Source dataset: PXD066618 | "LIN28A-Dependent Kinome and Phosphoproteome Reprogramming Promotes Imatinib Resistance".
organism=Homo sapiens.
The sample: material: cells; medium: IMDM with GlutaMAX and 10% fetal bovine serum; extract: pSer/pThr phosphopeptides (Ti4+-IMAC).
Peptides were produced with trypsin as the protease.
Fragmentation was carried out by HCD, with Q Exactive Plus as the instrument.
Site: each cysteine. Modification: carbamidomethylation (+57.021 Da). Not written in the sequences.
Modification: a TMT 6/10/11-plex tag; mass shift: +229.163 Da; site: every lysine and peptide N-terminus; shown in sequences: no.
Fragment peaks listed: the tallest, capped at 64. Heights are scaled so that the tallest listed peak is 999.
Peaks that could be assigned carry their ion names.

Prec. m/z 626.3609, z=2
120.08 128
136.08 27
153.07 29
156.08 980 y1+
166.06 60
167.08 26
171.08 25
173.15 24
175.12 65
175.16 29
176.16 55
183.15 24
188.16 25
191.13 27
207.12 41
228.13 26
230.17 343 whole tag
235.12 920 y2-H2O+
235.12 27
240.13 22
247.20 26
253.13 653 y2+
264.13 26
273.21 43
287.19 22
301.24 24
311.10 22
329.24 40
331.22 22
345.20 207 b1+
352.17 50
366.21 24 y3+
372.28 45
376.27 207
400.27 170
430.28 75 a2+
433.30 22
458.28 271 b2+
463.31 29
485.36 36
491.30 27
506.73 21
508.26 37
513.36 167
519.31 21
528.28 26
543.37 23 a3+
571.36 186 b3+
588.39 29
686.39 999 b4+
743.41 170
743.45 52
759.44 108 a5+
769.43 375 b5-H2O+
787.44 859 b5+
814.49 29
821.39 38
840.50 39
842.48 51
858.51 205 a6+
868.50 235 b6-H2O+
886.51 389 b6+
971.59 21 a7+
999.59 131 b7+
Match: DLLDTVLPH [99%]
Modified residues: only the fixed ones
Formula: C54[13C]4H95N12[15N]O17
Monoisotopic mass: 1250.7073 Da
Explained intensity: 77%
Bonds covered: 8 of 8
Organism: Homo sapiens
Precursor neutral mass: 1250.707 Da
Specificity: one end was not made by the enzyme
Stretches of unproven order: none